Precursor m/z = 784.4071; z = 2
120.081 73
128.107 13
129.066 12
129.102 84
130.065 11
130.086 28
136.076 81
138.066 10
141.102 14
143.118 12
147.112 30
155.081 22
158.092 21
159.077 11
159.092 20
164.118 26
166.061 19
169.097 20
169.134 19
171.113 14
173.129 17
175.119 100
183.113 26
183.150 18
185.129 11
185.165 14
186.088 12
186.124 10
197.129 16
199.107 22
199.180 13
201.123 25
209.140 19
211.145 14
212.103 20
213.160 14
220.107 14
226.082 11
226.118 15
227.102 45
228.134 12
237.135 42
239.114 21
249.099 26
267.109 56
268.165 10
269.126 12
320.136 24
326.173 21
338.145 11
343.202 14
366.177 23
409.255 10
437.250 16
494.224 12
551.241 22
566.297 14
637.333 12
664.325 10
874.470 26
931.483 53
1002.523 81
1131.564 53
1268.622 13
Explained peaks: 175.119 = y1+ | 494.224 = y4+ | 551.241 = y5+ | 664.325 = y6+ | 874.470 = y8+ | 931.483 = y9+ | 1002.523 = y10+ | 1131.564 = y11+ | 1268.622 = y12+ | 201.123 = b2+ | 437.250 = b4+ | 566.297 = b5+ | 637.333 = b6+ | 158.092 = y1-NH3+ | 183.113 = b2-H2O+ | 173.129 = a2+ | 409.255 = a4+ | 226.118 = internal AGP | 228.134 = internal LGG | 268.165 = internal GPL | 320.136 = internal HEA-H2O | 338.145 = internal HEA | 366.177 = internal VHE
Best candidate: VTVHEAGPLLGGMMR
Estimated confidence: high
Modified residues: none; Error: -0.9 ppm; Explained intensity: 39%; Bond coverage: 10 of 14; Precursor neutral mass: 1566.800 Da; Stretches of unproven order: V1-T2, P8-L9, G12-M14

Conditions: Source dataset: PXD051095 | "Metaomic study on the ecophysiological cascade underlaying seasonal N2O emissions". Long-term metaproteomics, resolved with metagenomes, was combined with ex situ kinetic tests to study the ecophysiology of a nitrous oxide (N2O)-emitting wastewater treatment plant community across seasons. The aim was to find the environmental and operational triggers of nitrification imbalance that lead to N2O emissions. Runs are activated sludge biomass samples collected over time. Experimental condition: organism: wastewater treatment plant microbial community; extract: total protein, tryptic peptides. Enzyme: trypsin. For these measurements the instrument was Q Exactive Plus and fragmentation was done by HCD.